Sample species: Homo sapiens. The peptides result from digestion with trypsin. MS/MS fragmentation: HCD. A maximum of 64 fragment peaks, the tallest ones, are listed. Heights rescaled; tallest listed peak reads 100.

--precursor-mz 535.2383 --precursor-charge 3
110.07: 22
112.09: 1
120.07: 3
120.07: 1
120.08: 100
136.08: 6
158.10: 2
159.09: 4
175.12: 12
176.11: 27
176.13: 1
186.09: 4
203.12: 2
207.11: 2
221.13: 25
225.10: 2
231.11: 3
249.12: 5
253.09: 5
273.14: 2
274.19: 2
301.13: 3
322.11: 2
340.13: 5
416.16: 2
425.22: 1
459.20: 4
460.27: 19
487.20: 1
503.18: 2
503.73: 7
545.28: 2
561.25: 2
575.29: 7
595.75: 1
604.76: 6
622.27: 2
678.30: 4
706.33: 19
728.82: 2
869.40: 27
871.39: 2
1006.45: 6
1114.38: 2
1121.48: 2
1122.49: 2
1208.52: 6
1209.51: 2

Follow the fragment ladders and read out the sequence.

The neutral mass is 1602.693 Da for the 3+ precursor at m/z 535.2383.

y ladder, read from the C-terminal end, beginning with water plus a proton (19.018):
y1 175.12: +156.10 = R
y2 274.19: +99.07 = V
y3 460.27: +186.08 = W
y4 575.29: +115.02 = D
y5 706.33: +131.04 = M
y6 869.40: +163.07 = Y
y7 1006.45: +137.05 = H
y8 1121.48: +115.03 = D
y9 1208.52: +87.04 = S
The gap from the last y ion to the whole peptide (MH+) is 395.18, which corresponds to an unresolved gap

So far the sequence reads [395.18 Da]SDHYMDWVR, with masses in place of the unread parts.

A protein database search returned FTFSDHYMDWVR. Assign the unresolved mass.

Gap 395.18 -> FTF (395.185)
Its calculated mass is 1602.693 Da, and the precursor gives 1602.693.

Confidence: 0.99
Identified fragments: y1 (175.12), y2 (274.19), y3 (460.27), y4 (575.29), y5 (706.33), y6 (869.40), y7 (1006.45), y7++ (503.73), y8 (1121.48), y8++ (561.25), y9 (1208.52), y9++ (604.76), y10++ (678.30), y11++ (728.82), b2 (249.12), y1-NH3 (158.10), y9-H2O++ (595.75), b2-H2O (231.11), a2 (221.13), internal-DH-CO (225.10), internal-DH (253.09), internal-HY-CO (273.14), internal-HY (301.13), internal-SDH-H2O (322.11), internal-SDH (340.13), internal-DHY (416.16), H immonium (110.07), R-NH3 immonium (112.09), F immonium (120.08), Y immonium (136.08), W immonium (159.09)